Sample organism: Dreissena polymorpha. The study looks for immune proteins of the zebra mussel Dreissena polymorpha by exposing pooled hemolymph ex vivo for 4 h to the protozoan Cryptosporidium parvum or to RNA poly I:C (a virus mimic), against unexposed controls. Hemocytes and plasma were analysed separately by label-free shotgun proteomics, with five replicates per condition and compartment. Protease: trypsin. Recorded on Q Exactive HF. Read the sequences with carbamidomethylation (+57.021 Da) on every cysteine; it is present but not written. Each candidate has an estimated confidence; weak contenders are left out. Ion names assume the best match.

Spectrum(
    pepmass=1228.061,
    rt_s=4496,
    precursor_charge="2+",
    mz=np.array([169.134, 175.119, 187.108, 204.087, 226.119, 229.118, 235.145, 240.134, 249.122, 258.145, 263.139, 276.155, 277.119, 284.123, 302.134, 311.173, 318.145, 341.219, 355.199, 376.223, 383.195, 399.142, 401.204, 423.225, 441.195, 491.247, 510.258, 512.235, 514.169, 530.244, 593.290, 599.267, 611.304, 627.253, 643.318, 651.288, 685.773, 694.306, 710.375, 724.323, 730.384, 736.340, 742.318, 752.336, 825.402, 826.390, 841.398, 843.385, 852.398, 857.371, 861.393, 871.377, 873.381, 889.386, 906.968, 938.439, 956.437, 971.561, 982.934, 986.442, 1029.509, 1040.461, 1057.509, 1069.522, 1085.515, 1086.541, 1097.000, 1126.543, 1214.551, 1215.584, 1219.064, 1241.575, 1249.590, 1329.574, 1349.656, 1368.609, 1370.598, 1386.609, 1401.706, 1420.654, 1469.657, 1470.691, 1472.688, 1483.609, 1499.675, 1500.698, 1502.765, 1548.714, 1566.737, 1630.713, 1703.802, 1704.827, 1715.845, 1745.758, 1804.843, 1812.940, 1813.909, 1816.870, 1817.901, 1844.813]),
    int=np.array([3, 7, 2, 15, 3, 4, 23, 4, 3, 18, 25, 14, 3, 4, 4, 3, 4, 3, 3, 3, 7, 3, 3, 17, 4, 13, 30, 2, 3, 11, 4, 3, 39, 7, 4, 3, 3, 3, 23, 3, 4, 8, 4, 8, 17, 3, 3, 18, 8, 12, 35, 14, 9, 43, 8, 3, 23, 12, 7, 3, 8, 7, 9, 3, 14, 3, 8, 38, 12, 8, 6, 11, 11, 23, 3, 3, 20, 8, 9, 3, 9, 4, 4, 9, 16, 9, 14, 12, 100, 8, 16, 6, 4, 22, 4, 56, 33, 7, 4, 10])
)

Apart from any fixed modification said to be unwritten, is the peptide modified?
The answer is no.

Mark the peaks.
276.155 is y2 | 423.225 is y3 | 510.258 is y4 | 611.304 is y5 | 710.375 is y6 | 825.402 is y7 | 956.437 is y8 | 1069.522 is y9 | 1126.543 is y10 | 1241.575 is y11 | 1370.598 is y12 | 1469.657 is y13 | 1566.737 is y14 | 1703.802 is y15 | 852.398 is y15++ | 1804.843 is y16 | 982.934 is y17++ | 1040.461 is y18++ | 1097.000 is y19++ | 263.139 is b2 | 376.223 is b3 | 491.247 is b4 | 651.288 is b5 | 752.336 is b6 | 889.386 is b7 | 986.442 is b8 | 1085.515 is b9 | 1214.551 is b10 | 1329.574 is b11 | 1386.609 is b12 | 1499.675 is b13 | 1630.713 is b14 | 1745.758 is b15 | 873.381 is b15++ | 1844.813 is b16 | 258.145 is y2-H2O | 593.290 is y5-H2O | 938.439 is y8-H2O | 1548.714 is y14-H2O | 843.385 is y15-H2O++ | 871.377 is b7-H2O | 1368.609 is b12-H2O | 235.145 is a2 | 861.393 is a7 | 1057.509 is a9 | 1219.064 is parent-H2O++ | 229.118 is int LD | 249.122 is int FE-CO | 277.119 is int FE | 399.142 is int CTH | 441.195 is int PVED | 514.169 is int DCTH

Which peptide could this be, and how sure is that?
YVLDCTHPVEDGIMDVTSFEK, probability 0.99

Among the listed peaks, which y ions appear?
y2, y3, y4, y5, y6, y7, y8, y9, y10, y11, y12, y13, y14, y15, y16, y17, y18 and y19.